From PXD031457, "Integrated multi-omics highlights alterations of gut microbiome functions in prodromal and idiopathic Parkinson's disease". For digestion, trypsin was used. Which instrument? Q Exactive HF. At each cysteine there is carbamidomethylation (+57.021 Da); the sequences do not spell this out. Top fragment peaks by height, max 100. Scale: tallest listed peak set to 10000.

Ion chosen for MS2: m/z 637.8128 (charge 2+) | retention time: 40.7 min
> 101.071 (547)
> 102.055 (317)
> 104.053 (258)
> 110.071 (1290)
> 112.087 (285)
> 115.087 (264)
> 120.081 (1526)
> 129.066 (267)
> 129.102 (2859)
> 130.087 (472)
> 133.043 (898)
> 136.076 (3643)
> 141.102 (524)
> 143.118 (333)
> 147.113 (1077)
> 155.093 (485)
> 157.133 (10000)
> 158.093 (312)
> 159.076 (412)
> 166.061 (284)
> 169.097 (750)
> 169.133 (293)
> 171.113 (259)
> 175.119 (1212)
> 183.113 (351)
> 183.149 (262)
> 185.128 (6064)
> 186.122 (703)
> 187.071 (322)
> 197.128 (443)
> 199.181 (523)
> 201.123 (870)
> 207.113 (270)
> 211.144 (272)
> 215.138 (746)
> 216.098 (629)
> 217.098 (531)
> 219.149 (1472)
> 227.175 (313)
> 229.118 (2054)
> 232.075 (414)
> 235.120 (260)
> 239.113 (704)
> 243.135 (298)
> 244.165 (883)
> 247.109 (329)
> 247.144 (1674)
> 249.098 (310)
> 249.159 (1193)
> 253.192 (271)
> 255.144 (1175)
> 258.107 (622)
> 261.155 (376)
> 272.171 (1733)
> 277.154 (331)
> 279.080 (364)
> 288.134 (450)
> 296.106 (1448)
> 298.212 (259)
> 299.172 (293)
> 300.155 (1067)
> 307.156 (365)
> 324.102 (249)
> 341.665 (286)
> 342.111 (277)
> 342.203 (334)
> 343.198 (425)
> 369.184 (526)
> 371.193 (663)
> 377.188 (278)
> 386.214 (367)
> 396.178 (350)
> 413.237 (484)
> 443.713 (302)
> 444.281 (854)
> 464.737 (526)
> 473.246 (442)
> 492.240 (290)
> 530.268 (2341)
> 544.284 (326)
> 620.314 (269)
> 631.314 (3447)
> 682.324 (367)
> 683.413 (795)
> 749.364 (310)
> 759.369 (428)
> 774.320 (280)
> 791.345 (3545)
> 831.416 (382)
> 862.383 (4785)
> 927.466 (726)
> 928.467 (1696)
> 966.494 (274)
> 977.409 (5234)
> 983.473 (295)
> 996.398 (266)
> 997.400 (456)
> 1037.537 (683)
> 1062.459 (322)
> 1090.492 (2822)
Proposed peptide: AILDACTGSNPR (99%)
PTMs: only the fixed ones
Calculated monoisotopic mass: 1273.6085 Da
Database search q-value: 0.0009
Precursor neutral mass: 1273.611 Da
Termini: one end was not made by the enzyme
Stretches of unproven order: A1-I2
Interpreted peaks: {"a2": 157.133, "b2": 185.128, "y9": 977.409, "y8": 862.383, "y7": 791.345, "y6": 631.314, "y10": 1090.492, "y5": 530.268, "internal-LD": 229.118, "y2": 272.171, "y1": 175.119, "y2-NH3": 255.144, "internal-LDA": 300.155, "immonium C(cam)": 133.043, "internal-LD-CO": 201.123, "y3-NH3": 369.184, "internal-IL-CO": 199.181, "b4": 413.237, "y4": 473.246, "internal-AC": 232.075, "internal-TG": 159.076, "y3": 386.214, "y6-H2O^2": 307.156, "y7^2": 396.178, "internal-ILD": 342.203, "internal-DA": 187.071, "internal-IL": 227.175, "y1-NH3": 158.093, "immonium R-NH3": 112.087, "y7-NH3": 774.320, "b3": 298.212}